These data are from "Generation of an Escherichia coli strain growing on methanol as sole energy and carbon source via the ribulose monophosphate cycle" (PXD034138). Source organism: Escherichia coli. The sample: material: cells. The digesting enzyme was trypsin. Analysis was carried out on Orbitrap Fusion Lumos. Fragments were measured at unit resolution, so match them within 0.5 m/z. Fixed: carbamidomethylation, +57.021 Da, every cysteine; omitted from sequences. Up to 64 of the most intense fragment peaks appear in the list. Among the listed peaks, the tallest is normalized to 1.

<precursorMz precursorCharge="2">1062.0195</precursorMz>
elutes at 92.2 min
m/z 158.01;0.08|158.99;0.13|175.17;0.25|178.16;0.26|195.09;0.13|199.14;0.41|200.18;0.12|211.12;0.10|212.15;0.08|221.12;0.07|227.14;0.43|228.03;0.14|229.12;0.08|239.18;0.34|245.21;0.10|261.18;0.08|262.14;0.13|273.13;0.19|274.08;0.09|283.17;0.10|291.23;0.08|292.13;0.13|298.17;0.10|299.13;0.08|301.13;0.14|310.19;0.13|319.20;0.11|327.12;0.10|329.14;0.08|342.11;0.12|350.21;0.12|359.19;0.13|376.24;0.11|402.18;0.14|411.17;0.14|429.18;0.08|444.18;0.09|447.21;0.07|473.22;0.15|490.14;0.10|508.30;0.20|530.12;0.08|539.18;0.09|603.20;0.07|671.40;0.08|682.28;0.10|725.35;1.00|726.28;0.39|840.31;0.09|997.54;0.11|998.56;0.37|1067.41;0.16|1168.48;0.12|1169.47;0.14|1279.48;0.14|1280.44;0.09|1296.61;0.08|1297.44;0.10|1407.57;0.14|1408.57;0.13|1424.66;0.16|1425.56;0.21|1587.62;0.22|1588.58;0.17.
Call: LLATHYQQTNLDWYNSR
Confidence in the match: confident
Competing matches: n/a
Modified residues: none
Molecular formula: C95H139N27O29
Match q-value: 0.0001
From protein: LPS-assembly protein LptD (lptD, Q8XA13)
Neutral mass: 2122.024 Da
Annotation:
175.17	y1
262.14	y2
376.24	y3
539.18	y4
725.35	y5
840.31	y6
1067.41	y8
1168.48	y9
1296.61	y10
1424.66	y11
1587.62	y12
227.14	b2
298.17	b3
158.01	y1-NH3
245.21	y2-NH3
359.19	y3-NH3
1407.57	y11-NH3
199.14	a2
508.30	a5
671.40	a6
158.99	immonium W
726.28	y5 M+1
1408.57	y11-NH3 M+1
1588.58	y12 M+1